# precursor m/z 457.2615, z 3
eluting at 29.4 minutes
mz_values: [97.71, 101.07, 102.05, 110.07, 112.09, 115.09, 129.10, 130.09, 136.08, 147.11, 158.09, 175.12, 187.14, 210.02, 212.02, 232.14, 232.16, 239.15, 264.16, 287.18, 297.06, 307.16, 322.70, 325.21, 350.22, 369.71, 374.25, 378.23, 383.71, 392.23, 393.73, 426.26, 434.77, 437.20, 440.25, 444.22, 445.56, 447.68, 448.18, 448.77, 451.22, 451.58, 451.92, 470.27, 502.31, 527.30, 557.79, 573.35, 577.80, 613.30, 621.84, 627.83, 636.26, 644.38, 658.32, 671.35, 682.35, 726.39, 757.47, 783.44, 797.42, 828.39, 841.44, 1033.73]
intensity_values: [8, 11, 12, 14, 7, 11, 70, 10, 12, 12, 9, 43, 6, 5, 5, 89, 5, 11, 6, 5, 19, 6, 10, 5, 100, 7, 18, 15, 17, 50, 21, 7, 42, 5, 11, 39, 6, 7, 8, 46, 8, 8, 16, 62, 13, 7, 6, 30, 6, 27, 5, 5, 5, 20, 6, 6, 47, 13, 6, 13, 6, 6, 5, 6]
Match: QRQAELAAQKAR, probability 0.99
PTMs: none; Mass error: +3.0 ppm; Intensity explained: 27%; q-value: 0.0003; Order taken from the database: Q1-E5, K10-A11
Peak annotations:
* 175.12 = y1
* 374.25 = y3
* 502.31 = y4
* 573.35 = y5
* 287.18 = y5(2+)
* 644.38 = y6
* 322.70 = y6(2+)
* 757.47 = y7
* 613.30 = b5
* 307.16 = b5(2+)
* 726.39 = b6
* 797.42 = b7
* 158.09 = y1-17
* 470.27 = y9-18(2+)
* 101.07 = a1
* 451.58 = precursor-17(3+)
* 102.05 = Imm-E
* 112.09 = Imm-R-17

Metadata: The study covers Homo sapiens and Mus musculus. Proteolysis: trypsin. What were the spectra measured on? Q Exactive.